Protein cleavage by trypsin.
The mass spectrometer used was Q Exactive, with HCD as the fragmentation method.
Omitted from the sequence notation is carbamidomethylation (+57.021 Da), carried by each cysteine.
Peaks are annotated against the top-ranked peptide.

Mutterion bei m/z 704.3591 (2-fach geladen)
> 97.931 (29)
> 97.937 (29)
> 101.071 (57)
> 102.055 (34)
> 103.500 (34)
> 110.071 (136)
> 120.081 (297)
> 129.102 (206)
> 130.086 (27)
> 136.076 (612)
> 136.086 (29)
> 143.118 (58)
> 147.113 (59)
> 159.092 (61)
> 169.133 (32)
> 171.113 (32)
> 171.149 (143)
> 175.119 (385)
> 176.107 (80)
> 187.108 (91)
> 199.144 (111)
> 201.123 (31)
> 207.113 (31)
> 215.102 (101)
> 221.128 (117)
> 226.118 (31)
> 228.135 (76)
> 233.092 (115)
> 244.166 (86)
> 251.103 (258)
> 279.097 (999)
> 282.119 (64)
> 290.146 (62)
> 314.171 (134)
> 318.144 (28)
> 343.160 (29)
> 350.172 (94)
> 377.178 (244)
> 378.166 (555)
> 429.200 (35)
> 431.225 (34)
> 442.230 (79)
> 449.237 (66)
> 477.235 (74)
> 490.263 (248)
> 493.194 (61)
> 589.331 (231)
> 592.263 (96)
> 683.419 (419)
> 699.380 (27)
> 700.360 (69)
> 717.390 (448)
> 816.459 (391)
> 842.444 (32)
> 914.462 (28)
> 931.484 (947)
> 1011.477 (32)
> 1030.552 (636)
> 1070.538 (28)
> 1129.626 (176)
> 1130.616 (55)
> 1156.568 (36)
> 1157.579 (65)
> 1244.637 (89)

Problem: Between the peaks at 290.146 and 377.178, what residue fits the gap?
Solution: The interval measures 87.032 and matches serine (S), residue mass 87.032.

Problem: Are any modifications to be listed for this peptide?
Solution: Nope.

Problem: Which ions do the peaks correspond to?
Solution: y1+ +R 175.12; y2+ +D 290.15; y3+ +S 377.18; y4+ +I 490.26; y5+ +V 589.33; y6+ +Q 717.39; y7+ +V 816.46; y8+ +D 931.48; y9+ +V 1030.55; y10+ +V 1129.63; b2+ +YD 279.10; b3+ +V 378.17; b4+ +V 477.24; b5+ +D 592.26; y6-H2O+ 699.38; y6-NH3+ 700.36; y8-NH3+ 914.46; a2+ 251.10; a3+ 350.17; a4+ 449.24; int VV-CO 171.15; int DV-CO 187.11; int VV 199.14; int IS 201.12; int DV 215.10; int VQ 228.14; int DVV 314.17; int DVQ 343.16; int DVVD 429.20; int VDVQ 442.23; Imm-Q 101.07; Imm-Y 136.08

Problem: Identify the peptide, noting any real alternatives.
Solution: YDVVDVQVISDR
Confidence in the match: 99%
Other possibilities: none

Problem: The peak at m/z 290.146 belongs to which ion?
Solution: m/z 290.146: y2+, the last 2 residues (DR), charge 1+.

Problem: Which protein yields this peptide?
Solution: Serine/arginine-rich splicing factor 2 (NEMVEDRAFT_v1g172093, A7SMB0), residues 28 to 39.

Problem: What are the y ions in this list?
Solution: y1, y2, y3, y4, y5, y6, y7, y8, y9 and y10.

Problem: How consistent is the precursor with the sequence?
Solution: m/z calculated: 704.3594. Resulting error: -0.4 ppm.